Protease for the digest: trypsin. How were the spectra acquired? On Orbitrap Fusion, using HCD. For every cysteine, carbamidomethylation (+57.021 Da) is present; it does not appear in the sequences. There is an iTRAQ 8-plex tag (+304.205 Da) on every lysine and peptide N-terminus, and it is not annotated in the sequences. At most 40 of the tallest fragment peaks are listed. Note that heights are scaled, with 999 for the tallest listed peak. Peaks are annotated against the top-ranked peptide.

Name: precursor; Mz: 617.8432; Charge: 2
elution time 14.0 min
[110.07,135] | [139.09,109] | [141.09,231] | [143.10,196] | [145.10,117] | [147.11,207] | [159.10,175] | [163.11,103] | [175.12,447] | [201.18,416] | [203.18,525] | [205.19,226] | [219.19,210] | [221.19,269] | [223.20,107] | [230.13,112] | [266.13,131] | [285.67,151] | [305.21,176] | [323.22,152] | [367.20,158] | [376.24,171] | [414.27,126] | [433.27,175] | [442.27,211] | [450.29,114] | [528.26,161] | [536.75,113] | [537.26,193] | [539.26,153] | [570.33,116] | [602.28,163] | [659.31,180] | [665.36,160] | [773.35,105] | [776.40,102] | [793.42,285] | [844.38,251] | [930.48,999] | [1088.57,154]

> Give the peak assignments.
175.12 -> y1+, 793.42 -> y6+, 442.27 -> b1+, 665.36 -> y5+, 110.07 -> H immonium, 414.27 -> a1+, 570.33 -> b2+, 776.40 -> y6-NH3+

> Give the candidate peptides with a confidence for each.
1) HQYVVER: strong

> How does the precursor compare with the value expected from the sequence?
theoretical_mz=617.8459; error=-4.4 ppm.